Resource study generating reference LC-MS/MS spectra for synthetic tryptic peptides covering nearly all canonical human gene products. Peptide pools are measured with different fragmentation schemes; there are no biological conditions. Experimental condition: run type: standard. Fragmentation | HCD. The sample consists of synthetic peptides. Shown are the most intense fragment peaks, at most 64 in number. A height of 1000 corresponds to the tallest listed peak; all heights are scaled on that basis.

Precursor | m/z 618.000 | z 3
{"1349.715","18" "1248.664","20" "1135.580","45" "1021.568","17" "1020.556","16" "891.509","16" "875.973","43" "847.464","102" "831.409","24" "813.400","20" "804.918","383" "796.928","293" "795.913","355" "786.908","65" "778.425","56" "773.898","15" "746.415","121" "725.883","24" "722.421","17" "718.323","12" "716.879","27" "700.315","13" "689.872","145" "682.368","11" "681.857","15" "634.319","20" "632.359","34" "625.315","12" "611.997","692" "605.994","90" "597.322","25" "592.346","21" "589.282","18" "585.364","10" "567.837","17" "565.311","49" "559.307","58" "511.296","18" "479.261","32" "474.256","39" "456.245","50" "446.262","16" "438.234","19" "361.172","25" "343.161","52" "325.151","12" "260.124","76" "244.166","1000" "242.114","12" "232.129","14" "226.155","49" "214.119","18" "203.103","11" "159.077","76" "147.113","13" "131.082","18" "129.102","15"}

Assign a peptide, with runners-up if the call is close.
TGTTLDEIWLHILDPK (confidence 99%)

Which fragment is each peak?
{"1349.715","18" [none] "1248.664","20" [none] "1135.580","45" [none] "1021.568","17" [none] "1020.556","16" [none] "891.509","16" [none] "875.973","43" [y15 2+] "847.464","102" [y14 2+] "831.409","24" [b8] "813.400","20" [b8-H2O] "804.918","383" [b14 2+] "796.928","293" [none] "795.913","355" [b14-H2O 2+] "786.908","65" [none] "778.425","56" [none] "773.898","15" [none] "746.415","121" [y12 2+] "725.883","24" [none] "722.421","17" [y6] "718.323","12" [b7] "716.879","27" [none] "700.315","13" [b7-H2O] "689.872","145" [y11 2+] "682.368","11" [none] "681.857","15" [b12-H2O 2+] "634.319","20" [b11 2+] "632.359","34" [y10 2+] "625.315","12" [b11-H2O 2+] "611.997","692" [precursor-H2O 3+] "605.994","90" [none] "597.322","25" [none] "592.346","21" [none] "589.282","18" [b6] "585.364","10" [y5] "567.837","17" [y9 2+] "565.311","49" [y14 3+] "559.307","58" [none] "511.296","18" [y8 2+] "479.261","32" [internal-HILD] "474.256","39" [b5] "456.245","50" [b5-H2O] "446.262","16" [a5] "438.234","19" [none] "361.172","25" [b4] "343.161","52" [b4-H2O] "325.151","12" [none] "260.124","76" [b3] "244.166","1000" [y2] "242.114","12" [b3-H2O] "232.129","14" [a3] "226.155","49" [y2-H2O] "214.119","18" [none] "203.103","11" [internal-TT] "159.077","76" [b2] "147.113","13" [y1] "131.082","18" [a2] "129.102","15" [y1-H2O]}